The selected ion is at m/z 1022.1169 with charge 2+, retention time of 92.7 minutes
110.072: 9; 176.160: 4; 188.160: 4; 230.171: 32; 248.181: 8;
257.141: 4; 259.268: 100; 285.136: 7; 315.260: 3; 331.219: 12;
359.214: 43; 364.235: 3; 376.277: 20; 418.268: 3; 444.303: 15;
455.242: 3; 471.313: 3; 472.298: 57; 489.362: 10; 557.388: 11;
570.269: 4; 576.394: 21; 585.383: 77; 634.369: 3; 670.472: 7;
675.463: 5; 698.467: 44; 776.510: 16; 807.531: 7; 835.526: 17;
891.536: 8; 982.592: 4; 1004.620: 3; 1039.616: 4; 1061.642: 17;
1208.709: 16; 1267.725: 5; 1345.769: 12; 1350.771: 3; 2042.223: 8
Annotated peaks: 376.277 -> y1 +K(+229.16) | 489.362 -> y2 +L | 576.394 -> y3 +S | 675.463 -> y4 +V | 776.510 -> y5 +T | 891.536 -> y6 +D | 1004.620 -> y7 +I | 1061.642 -> y8 +G | 1208.709 -> y9 +F | 1345.769 -> y10 +H | 359.214 -> b1 +(+229.16)-E | 472.298 -> b2 +I | 585.383 -> b3 +L | 698.467 -> b4 +I | 835.526 -> b5 +H | 982.592 -> b6 +F | 1039.616 -> b7 +G | 1267.725 -> b9 +ID | 634.369 -> b9++ | 1350.771 -> b10-H2O | 331.219 -> a1 | 444.303 -> a2 | 557.388 -> a3 | 670.472 -> a4 | 807.531 -> a5 | 257.141 -> internal-HF-CO | 285.136 -> internal-HF | 364.235 -> internal-LIH | 455.242 -> internal-IHFG | 110.072 -> immonium H | 230.171 -> whole tag
Matches:
1. (+229.16)-EILIHFGIDTVSLK(+229.16): firm
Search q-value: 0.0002; Protein match: PTS system glucose-specific EIICBA component (ptsG, P20166); Precursor neutral mass: 2042.219 Da

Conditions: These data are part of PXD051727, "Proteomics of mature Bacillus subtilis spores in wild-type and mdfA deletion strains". Sample: Bacillus subtilis PY79. The study asks how metabolic differentiation during sporulation, which depends on the mdfA (yjbA) gene, affects the proteome of mature Bacillus subtilis spores. Wild-type and mdfA deletion spores were labelled with two TMT10plex tags (129C and 130N), combined, and split into eight high-pH reversed-phase fractions. The sample: strain: PY79; material: mature spores; extract: high pH reversed-phase peptide fraction; fraction: 7. Proteolysis: trypsin. Which instrument? Orbitrap Fusion.